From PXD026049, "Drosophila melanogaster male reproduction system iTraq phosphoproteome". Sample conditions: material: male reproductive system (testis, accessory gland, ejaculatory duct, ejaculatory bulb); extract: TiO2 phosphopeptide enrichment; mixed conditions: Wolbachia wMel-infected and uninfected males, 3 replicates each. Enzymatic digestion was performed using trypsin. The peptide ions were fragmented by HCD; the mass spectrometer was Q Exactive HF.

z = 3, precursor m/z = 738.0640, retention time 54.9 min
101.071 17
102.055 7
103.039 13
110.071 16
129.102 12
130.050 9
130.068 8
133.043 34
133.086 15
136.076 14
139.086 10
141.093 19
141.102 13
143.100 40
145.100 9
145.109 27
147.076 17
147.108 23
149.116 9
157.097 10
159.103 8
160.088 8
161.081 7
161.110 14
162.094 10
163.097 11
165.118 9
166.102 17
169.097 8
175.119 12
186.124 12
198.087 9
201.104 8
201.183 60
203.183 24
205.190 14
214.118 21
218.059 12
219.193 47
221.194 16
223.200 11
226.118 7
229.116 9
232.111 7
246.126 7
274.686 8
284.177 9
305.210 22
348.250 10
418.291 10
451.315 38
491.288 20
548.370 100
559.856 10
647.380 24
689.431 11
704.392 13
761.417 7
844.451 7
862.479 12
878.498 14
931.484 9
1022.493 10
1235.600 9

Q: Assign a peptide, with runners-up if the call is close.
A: [+304.2054]-WGVGGTC[+57.0215]VNVGC[+57.0215]IPK[+304.2054]
Confidence: firm

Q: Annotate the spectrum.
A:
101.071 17 none
102.055 7 none
103.039 13 none
110.071 16 none
129.102 12 none
130.050 9 none
130.068 8 none
133.043 34 immonium C(cam)
133.086 15 none
136.076 14 none
139.086 10 none
141.093 19 none
141.102 13 none
143.100 40 none
145.100 9 none
145.109 27 none
147.076 17 none
147.108 23 none
149.116 9 none
157.097 10 none
159.103 8 none
160.088 8 none
161.081 7 none
161.110 14 none
162.094 10 none
163.097 11 none
165.118 9 none
166.102 17 none
169.097 8 none
175.119 12 none
186.124 12 none
198.087 9 none
201.104 8 none
201.183 60 none
203.183 24 none
205.190 14 none
214.118 21 int. GVG
218.059 12 none
219.193 47 none
221.194 16 none
223.200 11 none
226.118 7 none
229.116 9 none
232.111 7 none
246.126 7 none
274.686 8 y2++
284.177 9 none
305.210 22 cleaved tag
348.250 10 none
418.291 10 none
451.315 38 y1
491.288 20 b1
548.370 100 y2
559.856 10 none
647.380 24 b3
689.431 11 none
704.392 13 b4
761.417 7 b5
844.451 7 b6-H2O
862.479 12 none
878.498 14 y5
931.484 9 none
1022.493 10 b7
1235.600 9 b9

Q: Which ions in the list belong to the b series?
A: b1, b3, b4, b5, b7 and b9.

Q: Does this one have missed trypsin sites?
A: No, none.

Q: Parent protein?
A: Thioredoxin reductase 1, mitochondrial (Trxr1, P91938), residues 156 to 170.

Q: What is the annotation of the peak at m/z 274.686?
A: The ion y2++ accounts for m/z 274.686: the last 2 residues (PK), charge 2+.